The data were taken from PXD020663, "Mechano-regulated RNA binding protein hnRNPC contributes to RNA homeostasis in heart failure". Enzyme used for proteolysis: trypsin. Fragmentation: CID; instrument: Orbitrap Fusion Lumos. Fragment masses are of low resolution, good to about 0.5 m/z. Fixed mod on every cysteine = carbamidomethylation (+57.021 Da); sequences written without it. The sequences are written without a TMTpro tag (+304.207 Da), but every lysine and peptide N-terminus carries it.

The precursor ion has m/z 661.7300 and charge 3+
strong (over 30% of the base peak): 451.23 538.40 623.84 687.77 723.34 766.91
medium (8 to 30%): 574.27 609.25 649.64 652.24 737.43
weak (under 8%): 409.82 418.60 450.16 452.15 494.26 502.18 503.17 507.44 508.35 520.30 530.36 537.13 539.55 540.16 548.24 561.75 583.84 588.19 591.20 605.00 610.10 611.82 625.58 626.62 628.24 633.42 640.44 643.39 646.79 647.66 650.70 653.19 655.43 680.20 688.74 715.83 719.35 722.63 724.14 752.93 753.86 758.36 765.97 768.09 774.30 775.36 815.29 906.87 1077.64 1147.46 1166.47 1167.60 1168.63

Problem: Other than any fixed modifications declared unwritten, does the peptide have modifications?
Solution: Modifications to report: none.

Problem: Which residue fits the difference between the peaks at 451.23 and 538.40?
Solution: The gap is 87.17, which matches serine (S), residue mass 87.03.

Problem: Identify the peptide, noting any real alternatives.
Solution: FEPLTLAAVGAASK
ID confidence: 0.99
Other possibilities: none close

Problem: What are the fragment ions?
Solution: 451.23: y(1)+; 538.40: y(2)+; 609.25: y(3)+; 737.43: y(5)+; 574.27: b(8)++; 623.84: b(9)++; 652.24: b(10)++; 687.77: b(11)++; 723.34: b(12)++; 719.35: y(5)-H2O+; 643.39: b(10)-H2O++; 766.91: b(13)++ or y(13)++; 539.55: y(2)+ 13C; 610.10: y(3)+ 13C

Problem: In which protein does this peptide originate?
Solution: Talin-1 (TLN1, Q9Y490), residues 1738 to 1751.

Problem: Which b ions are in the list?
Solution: b8, b9, b10, b11 and b12.